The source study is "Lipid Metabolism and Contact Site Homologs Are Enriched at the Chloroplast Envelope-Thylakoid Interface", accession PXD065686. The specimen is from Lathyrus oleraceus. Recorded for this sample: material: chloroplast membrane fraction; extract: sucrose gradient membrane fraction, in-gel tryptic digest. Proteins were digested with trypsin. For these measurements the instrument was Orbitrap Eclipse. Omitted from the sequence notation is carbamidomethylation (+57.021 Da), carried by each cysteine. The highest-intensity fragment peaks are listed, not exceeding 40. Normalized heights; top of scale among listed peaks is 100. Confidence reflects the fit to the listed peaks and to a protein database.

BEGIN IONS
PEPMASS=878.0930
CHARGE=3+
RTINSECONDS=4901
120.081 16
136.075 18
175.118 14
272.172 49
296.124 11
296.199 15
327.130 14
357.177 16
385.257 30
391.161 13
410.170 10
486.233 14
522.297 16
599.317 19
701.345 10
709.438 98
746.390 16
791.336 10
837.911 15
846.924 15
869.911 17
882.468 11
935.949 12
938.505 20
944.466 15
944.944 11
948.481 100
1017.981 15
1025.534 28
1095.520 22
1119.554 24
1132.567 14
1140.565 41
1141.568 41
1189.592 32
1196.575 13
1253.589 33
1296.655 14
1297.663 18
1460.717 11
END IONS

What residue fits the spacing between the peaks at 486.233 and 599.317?
Observed difference: 113.084. Matching residue: leucine or isoleucine (L/I). Residue mass: 113.084.

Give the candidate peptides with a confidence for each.
1. ASQQALFPDNTYGVDSGGDPQVIPR, probability 0.99

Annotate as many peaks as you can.
709.438 [y6]; 272.172 [y2]; 1141.568 [y11 13C]; 1140.565 [y11]; 385.257 [y3]; 1025.534 [y10]; 938.505 [y9]; 599.317 [b6]; 136.075 [imm(Y)]; 1297.663 [y13 13C]; 120.081 [imm(F)]; 746.390 [b7]; 837.911 [y16++]; 1296.655 [y13]; 327.130 [PDN internal]; 175.118 [y1]; 486.233 [b5]
Likely interfering peptide: FGGELGTM[+15.9949]PVDDFISR/2 at m/z 878.91, with 391.161 [b4]; 948.481 [y8]; 1095.520 [y9]; 1253.589 [y11]